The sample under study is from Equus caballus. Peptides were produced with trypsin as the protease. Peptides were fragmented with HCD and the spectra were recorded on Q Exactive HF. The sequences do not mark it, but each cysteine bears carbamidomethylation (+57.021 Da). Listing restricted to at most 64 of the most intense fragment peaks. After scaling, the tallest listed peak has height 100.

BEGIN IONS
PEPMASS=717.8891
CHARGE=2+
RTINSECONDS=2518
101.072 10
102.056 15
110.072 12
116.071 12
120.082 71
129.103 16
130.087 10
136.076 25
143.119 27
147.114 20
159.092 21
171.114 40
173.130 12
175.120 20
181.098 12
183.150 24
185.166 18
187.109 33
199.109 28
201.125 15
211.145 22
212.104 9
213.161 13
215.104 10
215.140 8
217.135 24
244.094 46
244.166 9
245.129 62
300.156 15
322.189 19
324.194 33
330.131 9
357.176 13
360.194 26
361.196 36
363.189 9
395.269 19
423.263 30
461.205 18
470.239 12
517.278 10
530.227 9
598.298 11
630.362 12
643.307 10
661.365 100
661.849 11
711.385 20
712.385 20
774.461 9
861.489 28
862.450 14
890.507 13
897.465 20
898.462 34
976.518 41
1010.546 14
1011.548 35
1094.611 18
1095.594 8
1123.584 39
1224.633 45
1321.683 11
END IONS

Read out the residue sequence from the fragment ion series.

Precursor (2+) at m/z 717.8891: neutral mass 1433.764 Da.

Stepping through the y ions from the C-terminus, beginning from water plus a proton (19.018):
y1 175.120: +156.102 = R
y2 322.189: +147.069 = F
y 661.365: +339.176 = an open gap
y 774.461: +113.096 = L/I
y 861.489: +87.028 = S
y 976.518: +115.029 = D
y 1123.584: +147.066 = F
y 1224.633: +101.049 = T
y 1321.683: +97.050 = P
MH+ - last y ion: 113.09 = L/I

Result: LPTFDSL[339.176 Da]FR, incomplete where a mass is shown. Any L could be I.

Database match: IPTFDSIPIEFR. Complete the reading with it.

PIE accounts for the 339.176 gap (calc. 339.179).
Whole peptide: calculated 1433.755 Da, measured 1433.764.

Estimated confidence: firm
Ions assigned: 175.120 is y1, 322.189 is y2, 661.365 is y5, 774.461 is y6, 861.489 is y7, 976.518 is y8, 1123.584 is y9, 1224.633 is y10, 1321.683 is y11, 211.145 is b2, 643.307 is b6-H2O, 183.150 is a2, 461.205 is int(PTFD), 102.056 is E immonium, 120.082 is F immonium